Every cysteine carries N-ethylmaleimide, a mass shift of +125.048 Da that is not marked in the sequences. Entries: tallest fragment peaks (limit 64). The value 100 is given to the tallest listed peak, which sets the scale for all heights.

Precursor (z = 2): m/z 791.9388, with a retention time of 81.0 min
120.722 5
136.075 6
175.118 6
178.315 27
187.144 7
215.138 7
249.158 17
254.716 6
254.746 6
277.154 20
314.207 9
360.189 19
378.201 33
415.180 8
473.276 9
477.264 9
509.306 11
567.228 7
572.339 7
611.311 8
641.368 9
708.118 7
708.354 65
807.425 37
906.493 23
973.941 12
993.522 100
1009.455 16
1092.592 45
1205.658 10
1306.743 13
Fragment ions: {"708.354": "y6", "807.425": "y7 +V", "906.493": "y8 +V", "993.522": "y9 +S", "1092.592": "y10 +V", "277.154": "b2 +LY", "378.201": "b3 +T", "360.189": "b3-H2O", "473.276": "b4-H2O", "572.339": "b5-H2O", "249.158": "a2", "187.144": "TL-CO internal", "215.138": "TL internal", "314.207": "TLV internal", "415.180": "PTTD internal", "136.075": "imm(Y)"}
Leading candidate: LYTLVSVVPTTDFK 99%
Precursor error: -1.5 ppm
Share of listed intensity explained: 73%
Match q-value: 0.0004
From protein: Large subunit ribosomal protein L31e (Rt10032_c06g2709, A0A511KEE2)
Protein positions: 103-116
Taxon: Rhodotorula toruloides
Neutral mass: 1581.863 Da
Order not shown by the fragments: L1-Y2, P9-K14

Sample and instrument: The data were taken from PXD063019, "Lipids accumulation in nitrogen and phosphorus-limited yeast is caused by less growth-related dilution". Species listed for the study: Yarrowia lipolytica and Rhodotorula toruloides. The sample: strain: IFO0880; material: cells; method: label-free data-dependent acquisition, Orbitrap Fusion Lumos. The digestion used trypsin. Note that fragmentation was by HCD.